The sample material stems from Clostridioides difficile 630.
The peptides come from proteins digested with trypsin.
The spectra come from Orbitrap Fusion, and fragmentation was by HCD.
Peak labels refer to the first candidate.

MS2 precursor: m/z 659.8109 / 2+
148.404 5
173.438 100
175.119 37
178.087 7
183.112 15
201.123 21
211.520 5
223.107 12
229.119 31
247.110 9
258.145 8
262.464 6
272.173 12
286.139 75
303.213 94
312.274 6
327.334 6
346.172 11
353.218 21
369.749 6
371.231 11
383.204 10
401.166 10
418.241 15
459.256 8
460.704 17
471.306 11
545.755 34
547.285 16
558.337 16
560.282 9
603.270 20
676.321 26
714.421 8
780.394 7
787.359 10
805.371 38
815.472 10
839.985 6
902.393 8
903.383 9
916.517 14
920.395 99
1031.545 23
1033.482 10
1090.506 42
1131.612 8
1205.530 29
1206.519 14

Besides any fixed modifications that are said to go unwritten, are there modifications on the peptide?
Yes. Reportable: deamidation on N9.

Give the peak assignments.
  175.12 y1
  201.12 a2
  229.12 b2
  258.15 a3
  286.14 b3
  303.21 y2
  401.17 DGLD internal
  418.24 y3
  460.70 y7^2
  545.76 y9^2
  547.29 y4
  603.27 y10^2
  676.32 y5
  787.36 y6-18
  805.37 y6
  902.39 y7-18
  920.40 y7
  1033.48 y8
  1090.51 y9
  1205.53 y10

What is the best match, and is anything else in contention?
LDGLDEEEN(deam)KR, probability 0.99